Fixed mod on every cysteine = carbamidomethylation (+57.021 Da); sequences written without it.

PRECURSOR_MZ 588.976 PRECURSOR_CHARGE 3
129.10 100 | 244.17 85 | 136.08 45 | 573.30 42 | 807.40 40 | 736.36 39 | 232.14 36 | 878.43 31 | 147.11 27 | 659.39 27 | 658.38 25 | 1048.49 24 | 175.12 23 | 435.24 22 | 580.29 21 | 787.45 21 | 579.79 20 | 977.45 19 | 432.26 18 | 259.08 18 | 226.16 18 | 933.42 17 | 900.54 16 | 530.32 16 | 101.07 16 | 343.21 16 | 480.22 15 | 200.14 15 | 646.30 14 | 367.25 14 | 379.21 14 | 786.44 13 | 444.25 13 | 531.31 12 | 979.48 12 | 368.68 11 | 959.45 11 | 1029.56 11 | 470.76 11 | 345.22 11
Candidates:
#1 RPIYQQTAAYGHFGR - 99%
Molecular formula: C80H117N25O21
Matched intensity: 45%
Cleavages seen: 11 of 14
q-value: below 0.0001
Precursor neutral mass: 1763.906 Da
Residues whose order the peaks leave open: R1-I3, G11-H12
Ions assigned:
129.10 100 <?> | 244.17 85 <?> | 136.08 45 <imm. Y> | 573.30 42 <y5> | 807.40 40 <y7> | 736.36 39 <y6> | 232.14 36 <y2> | 878.43 31 <y8> | 147.11 27 <?> | 659.39 27 <?> | 658.38 25 <b5> | 1048.49 24 <?> | 175.12 23 <y1> | 435.24 22 <b7-H2O++> | 580.29 21 <?> | 787.45 21 <?> | 579.79 20 <?> | 977.45 19 <?> | 432.26 18 <?> | 259.08 18 <?> | 226.16 18 <?> | 933.42 17 <?> | 900.54 16 <?> | 530.32 16 <b4> | 101.07 16 <imm. Q> | 343.21 16 <?> | 480.22 15 <?> | 200.14 15 <?> | 646.30 14 <?> | 367.25 14 <b3> | 379.21 14 <y3> | 786.44 13 <b6> | 444.25 13 <b7++> | 531.31 12 <?> | 979.48 12 <y9> | 368.68 11 <y6++> | 959.45 11 <?> | 1029.56 11 <b9> | 470.76 11 <b8-H2O++> | 345.22 11 <?>

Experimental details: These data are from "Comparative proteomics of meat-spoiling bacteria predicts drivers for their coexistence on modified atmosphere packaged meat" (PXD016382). Recorded for this sample: material: bacterial cells; medium: meat simulation medium; time: exponential growth phase. Enzyme used for proteolysis: trypsin. MS instrument: Q Exactive HF-X | fragmentation: HCD.